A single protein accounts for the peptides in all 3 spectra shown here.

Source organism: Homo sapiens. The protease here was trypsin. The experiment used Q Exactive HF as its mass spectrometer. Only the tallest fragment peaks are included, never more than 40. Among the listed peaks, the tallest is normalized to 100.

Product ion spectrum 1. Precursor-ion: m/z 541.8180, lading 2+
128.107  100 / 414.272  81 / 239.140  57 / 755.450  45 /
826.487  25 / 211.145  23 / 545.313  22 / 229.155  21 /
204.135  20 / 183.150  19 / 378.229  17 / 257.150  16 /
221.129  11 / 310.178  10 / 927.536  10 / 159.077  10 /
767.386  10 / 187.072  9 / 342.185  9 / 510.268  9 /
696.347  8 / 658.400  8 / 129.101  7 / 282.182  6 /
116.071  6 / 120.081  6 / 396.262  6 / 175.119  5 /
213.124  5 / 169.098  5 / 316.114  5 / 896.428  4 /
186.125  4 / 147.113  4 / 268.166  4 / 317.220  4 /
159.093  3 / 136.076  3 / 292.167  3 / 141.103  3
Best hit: (+42.01)-ITAPLMPLGK
Posterior probability: 0.85
Fragment assignments:
128.107  100 (a1+) / 414.272  81 (y4+) / 239.140  57 (b2-H2O+) / 755.450  45 (y7+) /
826.487  25 (y8+) / 211.145  23 (int PL) / 545.313  22 (y5+) / 229.155  21 (a2+) /
204.135  20 (y2+) / 183.150  19 (int PL-CO) / 378.229  17 (y7++) / 257.150  16 (b2+) /
221.129  11 (?) / 310.178  10 (b3-H2O+) / 927.536  10 (y9+) / 159.077  10 (?) /
767.386  10 (?) / 187.072  9 (?) / 342.185  9 (int PLM) / 510.268  9 (?) /
696.347  8 (?) / 658.400  8 (y6+) / 129.101  7 (y1-H2O+) / 282.182  6 (int APL) /
116.071  6 (?) / 120.081  6 (?) / 396.262  6 (y4-H2O+) / 175.119  5 (?) /
213.124  5 (?) / 169.098  5 (int AP) / 316.114  5 (?) / 896.428  4 (?) /
186.125  4 (y2-H2O+) / 147.113  4 (y1+) / 268.166  4 (int PLG) / 317.220  4 (y3+) /
159.093  3 (?) / 136.076  3 (?) / 292.167  3 (?) / 141.103  3 (int AP-CO)

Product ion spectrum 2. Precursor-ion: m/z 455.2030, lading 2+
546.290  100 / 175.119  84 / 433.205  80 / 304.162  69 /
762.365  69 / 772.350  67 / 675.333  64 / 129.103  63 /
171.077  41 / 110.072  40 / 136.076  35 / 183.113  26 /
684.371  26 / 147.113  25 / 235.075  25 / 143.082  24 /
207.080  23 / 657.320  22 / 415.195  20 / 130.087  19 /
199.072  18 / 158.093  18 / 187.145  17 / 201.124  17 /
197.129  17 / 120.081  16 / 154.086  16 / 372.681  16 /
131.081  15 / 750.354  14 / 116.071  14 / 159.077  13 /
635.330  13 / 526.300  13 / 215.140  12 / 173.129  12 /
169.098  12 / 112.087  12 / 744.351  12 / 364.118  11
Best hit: M(+15.99)SELEER
Posterior probability: 0.99
Fragment assignments:
546.290  100 (y4+) / 175.119  84 (y1+) / 433.205  80 (y3+) / 304.162  69 (y2+) /
762.365  69 (y6+) / 772.350  67 (?) / 675.333  64 (y5+) / 129.103  63 (?) /
171.077  41 (b2-CH4SO+) / 110.072  40 (?) / 136.076  35 (?) / 183.113  26 (?) /
684.371  26 (?) / 147.113  25 (?) / 235.075  25 (b2+) / 143.082  24 (?) /
207.080  23 (a2+) / 657.320  22 (y5-H2O+) / 415.195  20 (y3-H2O+) / 130.087  19 (?) /
199.072  18 (?) / 158.093  18 (y1-NH3+) / 187.145  17 (?) / 201.124  17 (?) /
197.129  17 (?) / 120.081  16 (?) / 154.086  16 (?) / 372.681  16 (y6-H2O++) /
131.081  15 (?) / 750.354  14 (?) / 116.071  14 (?) / 159.077  13 (?) /
635.330  13 (?) / 526.300  13 (?) / 215.140  12 (?) / 173.129  12 (?) /
169.098  12 (?) / 112.087  12 (imm R-NH3) / 744.351  12 (y6-H2O+) / 364.118  11 (b3+)

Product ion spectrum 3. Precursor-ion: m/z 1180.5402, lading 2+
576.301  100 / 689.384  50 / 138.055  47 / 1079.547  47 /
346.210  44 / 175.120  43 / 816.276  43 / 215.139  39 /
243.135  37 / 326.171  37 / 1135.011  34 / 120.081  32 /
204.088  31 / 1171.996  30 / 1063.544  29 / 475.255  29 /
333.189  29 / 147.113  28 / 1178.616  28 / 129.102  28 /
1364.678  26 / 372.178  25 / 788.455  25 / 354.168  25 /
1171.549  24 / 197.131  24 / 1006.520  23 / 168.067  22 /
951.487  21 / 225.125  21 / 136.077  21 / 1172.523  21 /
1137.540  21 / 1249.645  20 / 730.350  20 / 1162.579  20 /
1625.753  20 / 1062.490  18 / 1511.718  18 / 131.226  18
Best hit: ELEFDTNM(+15.99)DAVQM(+31.99)VITEAQK
Posterior probability: 0.90
Fragment assignments:
576.301  100 (y5+) / 689.384  50 (y6+) / 138.055  47 (?) / 1079.547  47 (y9+) /
346.210  44 (y3+) / 175.120  43 (?) / 816.276  43 (?) / 215.139  39 (a2+) /
243.135  37 (b2+) / 326.171  37 (?) / 1135.011  34 (?) / 120.081  32 (imm F) /
204.088  31 (?) / 1171.996  30 (?) / 1063.544  29 (?) / 475.255  29 (y4+) /
333.189  29 (?) / 147.113  28 (y1+) / 1178.616  28 (y10+) / 129.102  28 (y1-H2O+) /
1364.678  26 (y12+) / 372.178  25 (b3+) / 788.455  25 (y7+) / 354.168  25 (b3-H2O+) /
1171.549  24 (precursor-H2O++) / 197.131  24 (?) / 1006.520  23 (?) / 168.067  22 (?) /
951.487  21 (y8+) / 225.125  21 (b2-H2O+) / 136.077  21 (?) / 1172.523  21 (?) /
1137.540  21 (?) / 1249.645  20 (y11+) / 730.350  20 (?) / 1162.579  20 (?) /
1625.753  20 (y14+) / 1062.490  18 (?) / 1511.718  18 (y13+) / 131.226  18 (?)

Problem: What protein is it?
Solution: Laminin subunit gamma-2 (LAMC2, Q13753).

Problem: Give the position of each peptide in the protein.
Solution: ITAPLMPLGK (296-305), ELEFDTNMDAVQMVITEAQK (1064-1083), MSELEER (1142-1148).

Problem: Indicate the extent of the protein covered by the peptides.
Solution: 37 of 1193 residues, which is 3%.